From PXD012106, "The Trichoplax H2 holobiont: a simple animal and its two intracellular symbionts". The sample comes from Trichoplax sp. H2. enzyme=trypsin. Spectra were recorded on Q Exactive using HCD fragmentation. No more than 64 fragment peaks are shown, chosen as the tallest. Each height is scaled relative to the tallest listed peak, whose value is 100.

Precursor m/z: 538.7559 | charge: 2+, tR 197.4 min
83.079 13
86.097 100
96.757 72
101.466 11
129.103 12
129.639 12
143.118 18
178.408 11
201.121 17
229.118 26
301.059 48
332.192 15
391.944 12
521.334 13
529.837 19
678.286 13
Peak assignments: {"y3 +GQK": 332.192, "y6 +C[+57.0215]AD": 678.286, "b2 +ID": 229.118, "y1-H2O": 129.103, "a2": 201.121, "immonium L/I": 86.097}
ID: IDAVC[+57.0215]ADGQK
How sure: very likely, 90%
Mods: carbamidomethylation on C5; Elemental formula: C43H73N13O17S; Monoisotopic mass: 1075.4968 Da; Error: +0.4 ppm; Share of listed intensity explained: 45%; From protein: SH3 domain-containing protein (TRIADDRAFT_59818, B3S6I6); Neutral mass: 1075.497 Da; Order not shown by the fragments: I1-D2, A3-V4, C5-D7, G8-K10